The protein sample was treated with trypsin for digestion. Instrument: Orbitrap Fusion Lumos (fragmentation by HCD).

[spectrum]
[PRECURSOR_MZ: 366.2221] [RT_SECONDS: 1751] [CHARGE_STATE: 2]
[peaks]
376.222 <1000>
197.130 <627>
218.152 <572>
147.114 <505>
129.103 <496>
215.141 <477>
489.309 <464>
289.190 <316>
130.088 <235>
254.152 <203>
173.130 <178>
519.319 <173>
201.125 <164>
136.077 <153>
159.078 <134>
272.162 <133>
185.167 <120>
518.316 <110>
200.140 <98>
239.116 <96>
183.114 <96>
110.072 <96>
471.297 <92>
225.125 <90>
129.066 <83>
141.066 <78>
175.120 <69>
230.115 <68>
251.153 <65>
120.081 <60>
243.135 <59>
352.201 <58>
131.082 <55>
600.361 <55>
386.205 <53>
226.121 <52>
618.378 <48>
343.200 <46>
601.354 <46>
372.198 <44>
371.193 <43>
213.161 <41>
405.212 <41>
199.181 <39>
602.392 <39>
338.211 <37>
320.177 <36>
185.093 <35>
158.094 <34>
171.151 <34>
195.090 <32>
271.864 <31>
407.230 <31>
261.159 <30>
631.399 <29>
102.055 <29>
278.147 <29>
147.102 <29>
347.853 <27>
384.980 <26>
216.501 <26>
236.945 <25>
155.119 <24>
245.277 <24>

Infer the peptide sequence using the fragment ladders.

The precursor sits at m/z 366.2221 with charge 2+, so the neutral mass is 730.430 Da.

In the y series, reading runs from the C-terminus and begins at water plus a proton (19.018):
y1 147.114: +128.096 = K
y2 218.152: +71.038 = A
y3 289.190: +71.038 = A
y4 376.222: +87.032 = S
y5 489.309: +113.087 = L/I
y6 602.392: +113.083 = L/I
Between the last y ion and the whole peptide (MH+): 129.04 = E

ELLSAAK matches; calculated mass 730.423 Da. Note that the steps do not separate L from I.

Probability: 99%
Peak identities:
m/z 102.06: a1
m/z 129.10: y1-H2O
m/z 130.09: y1-NH3
m/z 131.08: int SA-CO
m/z 141.07: int SA-H2O
m/z 147.11: y1
m/z 159.08: int SA
m/z 200.14: y2-H2O
m/z 201.13: y2-NH3
m/z 215.14: a2
m/z 218.15: y2
m/z 225.13: b2-H2O
m/z 230.12: int SAA
m/z 243.14: b2
m/z 272.16: y3-NH3
m/z 289.19: y3
m/z 338.21: b3-H2O
m/z 343.20: int LSAA
m/z 376.22: y4
m/z 471.30: y5-H2O
m/z 489.31: y5
m/z 602.39: y6